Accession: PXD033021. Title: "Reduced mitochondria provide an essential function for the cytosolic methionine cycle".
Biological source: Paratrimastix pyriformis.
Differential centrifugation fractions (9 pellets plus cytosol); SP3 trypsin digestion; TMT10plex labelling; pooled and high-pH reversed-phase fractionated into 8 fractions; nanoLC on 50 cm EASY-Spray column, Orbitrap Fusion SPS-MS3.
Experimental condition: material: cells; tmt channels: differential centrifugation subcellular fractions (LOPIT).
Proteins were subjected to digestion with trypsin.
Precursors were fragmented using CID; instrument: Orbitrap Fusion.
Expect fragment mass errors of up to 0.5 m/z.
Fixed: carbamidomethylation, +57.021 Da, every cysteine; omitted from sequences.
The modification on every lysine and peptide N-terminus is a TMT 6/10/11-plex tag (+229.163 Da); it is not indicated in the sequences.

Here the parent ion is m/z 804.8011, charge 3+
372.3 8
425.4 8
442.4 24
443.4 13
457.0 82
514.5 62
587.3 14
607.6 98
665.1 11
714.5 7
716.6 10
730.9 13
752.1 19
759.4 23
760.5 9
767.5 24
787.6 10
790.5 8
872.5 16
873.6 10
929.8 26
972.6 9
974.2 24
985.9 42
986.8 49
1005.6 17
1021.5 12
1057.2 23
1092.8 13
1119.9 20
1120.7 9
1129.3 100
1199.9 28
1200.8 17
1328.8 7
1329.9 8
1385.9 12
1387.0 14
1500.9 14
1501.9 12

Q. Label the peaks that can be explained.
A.
m/z 372.3: b2
m/z 442.4: y4
m/z 457.0: y6^2
m/z 514.5: y12^3 or y7^2
m/z 607.6: y9^2
m/z 665.1: y10^2
m/z 714.5: y11^2
m/z 759.4: b6
m/z 760.5: b6 isotope
m/z 872.5: b7
m/z 873.6: b7 isotope
m/z 929.8: b14^2
m/z 1021.5: y17^2
m/z 1119.9: b18^2
m/z 1199.9: b10
m/z 1200.8: b10 isotope
m/z 1328.8: y10
m/z 1385.9: b12
m/z 1500.9: b13
m/z 1501.9: b13 isotope

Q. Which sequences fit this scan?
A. AAASTQILVDADDKIPGLR
P(correct): 0.99

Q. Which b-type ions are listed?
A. b2, b6, b7, b10, b12, b13, b14 and b18.